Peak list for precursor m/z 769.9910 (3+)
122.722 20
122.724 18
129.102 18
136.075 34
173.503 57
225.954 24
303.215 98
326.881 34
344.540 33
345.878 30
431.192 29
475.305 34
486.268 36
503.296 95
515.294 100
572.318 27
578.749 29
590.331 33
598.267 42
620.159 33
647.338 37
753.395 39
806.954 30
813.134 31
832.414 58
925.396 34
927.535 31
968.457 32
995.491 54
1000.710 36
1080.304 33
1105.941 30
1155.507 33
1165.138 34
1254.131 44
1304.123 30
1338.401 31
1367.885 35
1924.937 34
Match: NPDNDEQGPWC(+57.02)YTTDPDKR, probability 0.90
PTMs: carbamidomethylation on C11
Molecular formula: C96H138N28O37S
Monoisotopic mass: 2306.9498 Da
Precursor error: +0.6 ppm
Cleavages seen: 5 of 18
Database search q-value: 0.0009
Source protein: Plasminogen (Plg, P20918)
Location: 154-172
Species: Mus musculus
Observed mass: 2306.951 Da
Ions assigned: 136.075 = immonium Y, 303.215 = y2, 515.294 = y4, 832.414 = y7, 925.396 = y15-H2O^2+, 995.491 = y8, 1155.507 = y9

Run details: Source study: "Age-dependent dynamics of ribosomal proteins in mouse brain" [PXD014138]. Source organism: Mus musculus. Conditions of this sample: strain: CD-1 IGS. Proteolysis: trypsin. Which instrument? Orbitrap Fusion.